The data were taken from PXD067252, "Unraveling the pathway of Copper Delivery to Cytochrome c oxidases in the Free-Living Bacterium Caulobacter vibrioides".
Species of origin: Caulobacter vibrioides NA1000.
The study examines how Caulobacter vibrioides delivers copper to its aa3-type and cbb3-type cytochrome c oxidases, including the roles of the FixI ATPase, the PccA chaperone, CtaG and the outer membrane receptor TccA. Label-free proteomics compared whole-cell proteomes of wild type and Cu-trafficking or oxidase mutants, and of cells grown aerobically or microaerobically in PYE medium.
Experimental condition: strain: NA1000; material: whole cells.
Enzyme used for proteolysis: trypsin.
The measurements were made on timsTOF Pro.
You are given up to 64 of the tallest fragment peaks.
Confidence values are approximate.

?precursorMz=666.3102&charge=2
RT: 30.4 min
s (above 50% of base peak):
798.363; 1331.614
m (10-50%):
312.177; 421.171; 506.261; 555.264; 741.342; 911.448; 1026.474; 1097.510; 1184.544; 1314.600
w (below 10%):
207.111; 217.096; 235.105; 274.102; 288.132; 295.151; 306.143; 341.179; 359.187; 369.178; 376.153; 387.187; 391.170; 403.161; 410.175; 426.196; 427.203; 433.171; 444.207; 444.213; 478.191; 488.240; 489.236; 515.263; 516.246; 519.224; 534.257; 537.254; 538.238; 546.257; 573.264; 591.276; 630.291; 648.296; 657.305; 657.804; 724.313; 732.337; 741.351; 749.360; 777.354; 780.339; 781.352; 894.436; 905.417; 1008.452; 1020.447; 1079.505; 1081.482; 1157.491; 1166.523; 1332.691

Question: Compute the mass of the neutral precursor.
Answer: Multiplying (m/z − 1.00728) by 2 gives a neutral mass of 1330.606 Da.

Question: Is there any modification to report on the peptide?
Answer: The answer is no.

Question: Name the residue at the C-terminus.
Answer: R, arginine.

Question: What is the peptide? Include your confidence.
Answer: FSADLGWQDHR, 0.99

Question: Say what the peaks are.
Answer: {"p": 1331.61, "y6": 798.36, "y9": 1097.51, "y7": 911.45, "y10": 1184.54, "y8": 1026.47, "b4": 421.17, "y2": 312.18, "y4": 555.26, "y5": 741.34, "a5": 506.26, "y3": 427.20, "int. SAD": 274.10, "p-H2O^2 isotope": 657.80, "b5": 534.26, "b3-H2O": 288.13, "y10-H2O": 1166.52, "y9-H2O": 1079.51, "p-H2O^2": 657.31, "b6": 591.28, "b5-H2O": 516.25, "a2": 207.11, "b2-H2O": 217.10, "b2": 235.11, "int. SADL": 387.19, "y4-NH3": 538.24, "a7": 749.36, "b4-H2O": 403.16, "b7": 777.35, "y2-NH3": 295.15, "y4-H2O": 537.25, "b9": 1020.45, "y5-NH3": 724.31, "b3": 306.14, "y6-NH3^2": 391.17, "b6-H2O": 573.26, "b10": 1157.49, "y3-NH3": 410.18, "b8": 905.42}

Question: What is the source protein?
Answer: TonB-dependent receptor (CCNA_03023, A0A0H3CAJ6), residues 250 to 260.